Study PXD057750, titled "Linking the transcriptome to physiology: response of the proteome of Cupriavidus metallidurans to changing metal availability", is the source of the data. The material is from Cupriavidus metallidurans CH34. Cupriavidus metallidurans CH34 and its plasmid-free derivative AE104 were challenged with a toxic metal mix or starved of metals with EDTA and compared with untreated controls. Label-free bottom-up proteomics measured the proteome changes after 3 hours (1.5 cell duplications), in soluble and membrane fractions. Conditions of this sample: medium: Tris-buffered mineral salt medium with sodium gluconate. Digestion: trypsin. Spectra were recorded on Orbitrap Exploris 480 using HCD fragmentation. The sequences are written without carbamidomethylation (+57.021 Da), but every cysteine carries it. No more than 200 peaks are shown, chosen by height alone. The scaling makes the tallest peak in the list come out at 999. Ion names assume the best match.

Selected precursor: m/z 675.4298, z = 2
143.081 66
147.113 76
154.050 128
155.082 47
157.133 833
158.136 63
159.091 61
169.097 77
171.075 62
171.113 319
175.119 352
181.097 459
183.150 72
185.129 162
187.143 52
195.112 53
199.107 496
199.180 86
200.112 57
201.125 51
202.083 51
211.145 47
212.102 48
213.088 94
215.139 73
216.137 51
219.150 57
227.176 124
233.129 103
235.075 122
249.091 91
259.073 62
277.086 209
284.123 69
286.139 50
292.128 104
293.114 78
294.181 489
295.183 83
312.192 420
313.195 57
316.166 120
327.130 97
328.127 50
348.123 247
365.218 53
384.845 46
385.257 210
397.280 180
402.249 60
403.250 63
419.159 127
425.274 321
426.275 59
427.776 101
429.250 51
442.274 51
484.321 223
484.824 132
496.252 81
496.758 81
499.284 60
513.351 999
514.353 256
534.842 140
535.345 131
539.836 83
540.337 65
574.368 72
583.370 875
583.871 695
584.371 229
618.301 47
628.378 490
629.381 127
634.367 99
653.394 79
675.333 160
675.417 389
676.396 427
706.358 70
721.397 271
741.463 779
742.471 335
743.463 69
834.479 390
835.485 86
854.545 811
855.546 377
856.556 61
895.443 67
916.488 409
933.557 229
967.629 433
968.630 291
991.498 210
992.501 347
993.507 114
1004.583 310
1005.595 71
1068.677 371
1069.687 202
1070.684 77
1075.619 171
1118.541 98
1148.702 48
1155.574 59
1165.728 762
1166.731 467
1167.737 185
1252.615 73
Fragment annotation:
m/z 157.13: a_2+
m/z 158.14: a_2+ 13C
m/z 171.11: int. PT-CO
m/z 175.12: y_1+
m/z 181.10: int. PT-H2O
m/z 183.15: int. IP-CO
m/z 185.13: b_2+
m/z 187.14: int. TL-CO
m/z 199.11: int. PT
m/z 199.18: int. LL-CO
m/z 200.11: int. PT 13C
m/z 211.15: int. IP
m/z 215.14: int. TL
m/z 227.18: int. LL
m/z 294.18: int. IPT-H2O
m/z 295.18: int. IPT-H2O 13C
m/z 312.19: int. IPT
m/z 313.20: int. IPT 13C
m/z 365.22: b_4-H2O+
m/z 385.26: y_3+
m/z 425.27: int. IPTL
m/z 426.28: int. IPTL 13C
m/z 427.78: y_7++
m/z 484.32: y_8++
m/z 484.82: y_8++ 13C
m/z 513.35: y_4+
m/z 514.35: y_4+ 13C
m/z 534.84: y_9++
m/z 535.35: y_9++ 13C
m/z 574.37: y_10-H2O++
m/z 583.37: y_10++
m/z 583.87: y_10++ 13C
m/z 584.37: y_10++ 13C2
m/z 628.38: y_5+
m/z 629.38: y_5+ 13C
m/z 741.46: y_6+
m/z 742.47: y_6+ 13C
m/z 854.55: y_7+
m/z 855.55: y_7+ 13C
m/z 856.56: y_7+ 13C2
m/z 967.63: y_8+
m/z 968.63: y_8+ 13C
m/z 1068.68: y_9+
m/z 1069.69: y_9+ 13C
m/z 1070.68: y_9+ 13C2
m/z 1148.70: y_10-NH3+
m/z 1165.73: y_10+
m/z 1166.73: y_10+ 13C
m/z 1167.74: y_10+ 13C2
Rank 1: AIPTLLIDKPLR (prob. 99%)
Theoretical neutral mass: 1348.8442 Da
Mass error: +0.6 ppm
Species: Cupriavidus metallidurans
Residues the ladder does not order: A1-I2, P10-L11